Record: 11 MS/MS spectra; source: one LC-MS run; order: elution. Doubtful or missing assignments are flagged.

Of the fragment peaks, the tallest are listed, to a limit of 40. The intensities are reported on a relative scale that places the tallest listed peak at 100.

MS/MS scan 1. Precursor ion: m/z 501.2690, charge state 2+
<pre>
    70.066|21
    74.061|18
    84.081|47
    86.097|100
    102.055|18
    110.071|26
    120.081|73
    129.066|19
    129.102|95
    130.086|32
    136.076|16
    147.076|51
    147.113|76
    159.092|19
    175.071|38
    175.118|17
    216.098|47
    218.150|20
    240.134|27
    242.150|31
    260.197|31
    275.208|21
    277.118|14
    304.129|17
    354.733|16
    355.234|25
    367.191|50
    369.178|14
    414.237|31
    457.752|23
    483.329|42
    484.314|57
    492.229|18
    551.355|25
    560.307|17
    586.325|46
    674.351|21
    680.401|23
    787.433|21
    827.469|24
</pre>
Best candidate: SSFEYLKK
Conf.: confident
Fragment annotation: 147.113 (y1), 275.208 (y2), 551.355 (y4), 680.401 (y5), 827.469 (y6), 414.237 (y6(2+)), 457.752 (y7(2+)), 175.071 (b2), 129.102 (y1-H2O), 130.086 (y1-NH3), 304.129 (b3-H2O), 147.076 (a2), 277.118 (internal-FE), 84.081 (immonium K-NH3), 86.097 (immonium L/I), 102.055 (immonium E), 120.081 (immonium F), 136.076 (immonium Y)

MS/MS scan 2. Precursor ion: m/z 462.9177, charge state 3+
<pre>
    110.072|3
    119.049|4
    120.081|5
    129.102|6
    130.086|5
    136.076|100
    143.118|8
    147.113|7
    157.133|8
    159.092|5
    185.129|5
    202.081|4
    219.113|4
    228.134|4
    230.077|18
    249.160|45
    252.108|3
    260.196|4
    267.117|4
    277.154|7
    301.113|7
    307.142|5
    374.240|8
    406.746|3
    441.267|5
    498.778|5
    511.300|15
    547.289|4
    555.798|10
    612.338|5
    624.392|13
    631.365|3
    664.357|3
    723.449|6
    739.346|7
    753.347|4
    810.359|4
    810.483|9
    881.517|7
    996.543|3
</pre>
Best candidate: YLNDASVLHNLK
Conf.: confident
Fragment annotation: 147.113 (y1), 260.196 (y2), 374.240 (y3), 511.300 (y4), 723.449 (y6), 810.483 (y7), 881.517 (y8), 441.267 (y8(2+)), 996.543 (y9), 498.778 (y9(2+)), 555.798 (y10(2+)), 612.338 (y11(2+)), 277.154 (b2), 129.102 (y1-H2O), 130.086 (y1-NH3), 547.289 (y10-NH3(2+)), 249.160 (a2), 202.081 (internal-ND-CO), 228.134 (internal-LN), 230.077 (internal-ND), 252.108 (internal-HN), 301.113 (internal-NDA), 110.072 (immonium H), 136.076 (immonium Y)

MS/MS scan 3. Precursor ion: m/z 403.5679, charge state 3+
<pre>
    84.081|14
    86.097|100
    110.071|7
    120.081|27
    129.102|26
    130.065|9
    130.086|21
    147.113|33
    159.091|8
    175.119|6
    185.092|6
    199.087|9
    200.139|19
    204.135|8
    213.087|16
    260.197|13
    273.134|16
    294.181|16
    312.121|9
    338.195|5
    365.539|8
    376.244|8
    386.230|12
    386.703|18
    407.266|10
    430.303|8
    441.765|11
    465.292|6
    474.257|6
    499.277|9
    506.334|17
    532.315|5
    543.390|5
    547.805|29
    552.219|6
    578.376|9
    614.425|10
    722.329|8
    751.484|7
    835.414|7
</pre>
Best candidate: IPDMHAIGILK picked at isotope +1
Conf.: confident
Fragment annotation: 147.113 (y1), 260.197 (y2), 430.303 (y4), 543.390 (y5), 614.425 (y6), 751.484 (y7), 376.244 (y7(2+)), 441.765 (y8(2+)), 499.277 (y9(2+)), 547.805 (y10(2+)), 365.539 (y10(3+)), 835.414 (b8), 129.102 (y1-H2O), 130.086 (y1-NH3), 185.092 (internal-PD-CO), 213.087 (internal-PD), 84.081 (immonium K-NH3), 86.097 (immonium L/I), 110.071 (immonium H)

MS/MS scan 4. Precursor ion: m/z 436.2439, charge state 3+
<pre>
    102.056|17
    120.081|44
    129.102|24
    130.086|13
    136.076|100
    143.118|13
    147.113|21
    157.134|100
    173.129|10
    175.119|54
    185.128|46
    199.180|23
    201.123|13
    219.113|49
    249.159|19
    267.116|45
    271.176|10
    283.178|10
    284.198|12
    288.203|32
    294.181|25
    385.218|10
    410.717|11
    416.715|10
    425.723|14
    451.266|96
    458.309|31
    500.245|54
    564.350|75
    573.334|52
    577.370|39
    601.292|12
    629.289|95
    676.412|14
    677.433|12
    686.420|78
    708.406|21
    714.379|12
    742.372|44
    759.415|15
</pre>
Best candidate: RLDDELLYLR picked at isotope +1
Conf.: confident
Fragment annotation: 175.119 (y1), 288.203 (y2), 451.266 (y3), 564.350 (y4), 677.433 (y5), 385.218 (b3), 500.245 (b4), 629.289 (b5), 742.372 (b6), 271.176 (y2-NH3), 601.292 (a5), 714.379 (a6), 102.056 (immonium E), 136.076 (immonium Y)

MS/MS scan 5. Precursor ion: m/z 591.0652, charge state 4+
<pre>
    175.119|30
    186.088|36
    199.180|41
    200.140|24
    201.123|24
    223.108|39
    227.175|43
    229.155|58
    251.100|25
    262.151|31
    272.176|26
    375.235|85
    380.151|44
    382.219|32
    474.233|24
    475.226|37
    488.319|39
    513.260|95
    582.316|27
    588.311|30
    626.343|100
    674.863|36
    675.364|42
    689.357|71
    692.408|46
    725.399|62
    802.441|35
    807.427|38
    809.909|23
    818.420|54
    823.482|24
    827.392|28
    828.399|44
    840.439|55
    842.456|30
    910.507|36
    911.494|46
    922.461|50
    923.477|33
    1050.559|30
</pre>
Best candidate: RPQMLVDATNALKDN(+0.98)GFIISR picked at isotope +1
Conf.: probable
Fragment annotation: 175.119 (y1), 262.151 (y2), 375.235 (y3), 488.319 (y4), 692.408 (y6), 807.427 (y7), 922.461 (y8), 1050.559 (y9), 674.863 (y12(2+)), 818.420 (y15(2+)), 382.219 (b3), 513.260 (b4), 626.343 (b5), 840.439 (b7), 809.909 (y15-NH3(2+)), 186.088 (internal-NA), 199.180 (internal-II-CO), 201.123 (internal-IS), 227.175 (internal-II), 675.364 (y12(2+) 13C)

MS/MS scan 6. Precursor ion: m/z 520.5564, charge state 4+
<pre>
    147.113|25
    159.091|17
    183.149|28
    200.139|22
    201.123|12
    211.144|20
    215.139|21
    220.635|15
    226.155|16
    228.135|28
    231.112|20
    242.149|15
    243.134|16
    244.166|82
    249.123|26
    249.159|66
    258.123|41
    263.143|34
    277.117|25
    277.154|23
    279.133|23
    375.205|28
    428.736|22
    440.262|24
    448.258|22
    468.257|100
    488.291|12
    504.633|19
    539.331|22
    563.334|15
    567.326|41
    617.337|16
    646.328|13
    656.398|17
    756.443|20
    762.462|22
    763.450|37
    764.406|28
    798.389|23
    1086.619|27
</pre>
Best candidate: DRPVVPTVKPGYLGELLPK picked at isotope +1
Conf.: probable
Fragment annotation: 147.113 (y1), 244.166 (y2), 656.398 (y6), 1086.619 (y10), 756.443 (y14(2+)), 504.633 (y14(3+)), 468.257 (b4), 567.326 (b5), 226.155 (y2-H2O), 440.262 (a4), 539.331 (a5)

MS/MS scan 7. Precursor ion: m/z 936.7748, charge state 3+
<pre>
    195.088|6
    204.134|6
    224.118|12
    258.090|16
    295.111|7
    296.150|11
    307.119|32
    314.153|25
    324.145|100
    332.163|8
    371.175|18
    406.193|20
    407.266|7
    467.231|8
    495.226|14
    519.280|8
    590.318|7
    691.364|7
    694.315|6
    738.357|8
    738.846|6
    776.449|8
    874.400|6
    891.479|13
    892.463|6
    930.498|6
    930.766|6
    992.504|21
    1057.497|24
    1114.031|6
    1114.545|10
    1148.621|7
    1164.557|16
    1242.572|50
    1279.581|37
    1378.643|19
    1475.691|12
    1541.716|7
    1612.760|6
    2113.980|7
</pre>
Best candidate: WHPC(+57.02)LPEAGFGYEDEKGGPC(+57.02)IFLK picked at isotope +1
Conf.: probable
Fragment annotation: 407.266 (y3), 204.134 (y3(2+)), 891.479 (y8), 1148.621 (y10), 1612.760 (y14), 2113.980 (y19), 1057.497 (y19(2+)), 1114.031 (y20(2+)), 1242.572 (y22(2+)), 324.145 (b2), 694.315 (b5), 296.150 (a2), 930.766 (p-NH3(3+)), 258.090 (internal-PC(+57.02)), 371.175 (internal-PC(+57.02)L)

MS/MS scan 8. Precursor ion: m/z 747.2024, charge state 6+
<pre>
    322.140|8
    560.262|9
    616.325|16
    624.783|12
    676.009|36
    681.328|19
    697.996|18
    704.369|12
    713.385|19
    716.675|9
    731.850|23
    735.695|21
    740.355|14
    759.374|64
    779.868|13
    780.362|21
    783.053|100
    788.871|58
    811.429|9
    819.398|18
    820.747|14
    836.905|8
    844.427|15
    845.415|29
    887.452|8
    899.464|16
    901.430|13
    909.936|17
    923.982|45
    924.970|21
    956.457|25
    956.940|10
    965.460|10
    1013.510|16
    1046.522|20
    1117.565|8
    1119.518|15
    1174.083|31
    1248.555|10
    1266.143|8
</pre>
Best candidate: KHEAFESDLAAHQDRVEQIAAIAQELNTLEYHDSASVNAR picked at isotope +1
Conf.: probable
Fragment annotation: 704.369 (y7), 819.398 (y8), 956.457 (y9), 1119.518 (y10), 560.262 (y10(2+)), 1248.555 (y11), 624.783 (y11(2+)), 681.328 (y12(2+)), 731.850 (y13(2+)), 788.871 (y14(2+)), 845.415 (y15(2+)), 909.936 (y16(2+)), 697.996 (b18(3+)), 735.695 (b19(3+)), 759.374 (b20(3+)), 1174.083 (b21(2+)), 783.053 (b21(3+)), 820.747 (b22(3+)), 1266.143 (b23(2+)), 844.427 (b23(3+)), 779.868 (y14-H2O(2+)), 780.362 (y14-NH3(2+)), 836.905 (y15-NH3(2+)), 901.430 (y16-NH3(2+)), 965.460 (y17-NH3(2+))

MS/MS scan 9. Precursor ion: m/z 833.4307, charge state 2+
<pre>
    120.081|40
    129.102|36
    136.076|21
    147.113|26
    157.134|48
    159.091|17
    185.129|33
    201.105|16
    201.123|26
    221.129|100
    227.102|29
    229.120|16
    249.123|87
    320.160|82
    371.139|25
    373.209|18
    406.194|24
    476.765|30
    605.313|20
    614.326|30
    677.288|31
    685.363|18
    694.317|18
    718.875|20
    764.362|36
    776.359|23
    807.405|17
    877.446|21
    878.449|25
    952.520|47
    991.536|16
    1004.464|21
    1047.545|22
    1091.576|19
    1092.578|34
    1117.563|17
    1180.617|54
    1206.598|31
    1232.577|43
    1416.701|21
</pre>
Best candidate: AIEC(+57.02)VTLIGMAVGSDK picked at isotope +2
Conf.: probable
Fragment annotation: 147.113 (y1), 406.194 (y4), 764.362 (y8), 877.446 (y9), 1091.576 (y11), 185.129 (b2), 129.102 (y1-H2O), 157.134 (a2), 878.449 (y9 13C), 1092.578 (y11 13C)

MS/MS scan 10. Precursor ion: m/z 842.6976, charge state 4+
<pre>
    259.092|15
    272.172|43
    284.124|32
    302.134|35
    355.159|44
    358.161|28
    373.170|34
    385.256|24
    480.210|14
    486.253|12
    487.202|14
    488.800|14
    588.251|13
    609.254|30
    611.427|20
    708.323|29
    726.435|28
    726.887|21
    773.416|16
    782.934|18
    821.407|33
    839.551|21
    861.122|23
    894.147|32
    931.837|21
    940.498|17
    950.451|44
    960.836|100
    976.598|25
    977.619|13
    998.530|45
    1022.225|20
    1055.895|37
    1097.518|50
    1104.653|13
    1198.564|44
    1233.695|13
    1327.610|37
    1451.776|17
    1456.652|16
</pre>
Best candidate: AETAISLVSTRDEISDLLSMEQHIDLIIPR picked at isotope +2
Conf.: confident
Fragment annotation: 272.172 (y2), 385.256 (y3), 611.427 (y5), 839.551 (y7), 976.598 (y8), 488.800 (y8(2+)), 1104.653 (y9), 1233.695 (y10), 1451.776 (y12), 782.934 (y13(2+)), 940.498 (y16(2+)), 861.122 (y22(3+)), 894.147 (y23(3+)), 931.837 (y24(3+)), 960.836 (y25(3+)), 998.530 (y26(3+)), 1022.225 (y27(3+)), 1055.895 (y28(3+)), 302.134 (b3), 373.170 (b4), 486.253 (b5), 284.124 (b3-H2O), 355.159 (b4-H2O), 358.161 (internal-DEI)

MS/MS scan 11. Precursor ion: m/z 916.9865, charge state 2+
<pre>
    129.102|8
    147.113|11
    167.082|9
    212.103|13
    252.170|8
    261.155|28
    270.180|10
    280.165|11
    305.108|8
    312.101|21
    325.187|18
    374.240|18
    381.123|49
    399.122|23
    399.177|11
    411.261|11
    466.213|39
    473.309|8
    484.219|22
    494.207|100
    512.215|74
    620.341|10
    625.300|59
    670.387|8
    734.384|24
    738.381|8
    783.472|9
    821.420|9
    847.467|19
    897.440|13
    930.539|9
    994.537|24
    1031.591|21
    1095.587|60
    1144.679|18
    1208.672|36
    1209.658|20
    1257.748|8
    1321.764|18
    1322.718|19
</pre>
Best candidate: C(+39.99)APSILITFINM(+15.99)VLNK
Conf.: likely
Fragment annotation: 147.113 (y1), 261.155 (y2), 374.240 (y3), 473.309 (y4), 620.341 (y5), 734.384 (y6), 847.467 (y7), 994.537 (y8), 1095.587 (y9), 1208.672 (y10), 1321.764 (y11), 312.101 (b3), 512.215 (b5), 625.300 (b6), 738.381 (b7), 129.102 (y1-H2O), 670.387 (y6-CH4SO), 783.472 (y7-CH4SO), 930.539 (y8-CH4SO), 1031.591 (y9-CH4SO), 1257.748 (y11-CH4SO), 381.123 (b4-H2O), 494.207 (b5-H2O), 821.420 (b8-H2O), 484.219 (a5), 411.261 (internal-PSIL)

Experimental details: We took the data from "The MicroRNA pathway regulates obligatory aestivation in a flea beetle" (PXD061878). The sample is from Psylliodes chrysocephalus. Experimental condition: material: whole body, adult females (pool of 4). The proteins had been digested by trypsin. Peptides were fragmented with HCD and the spectra were recorded on Q Exactive.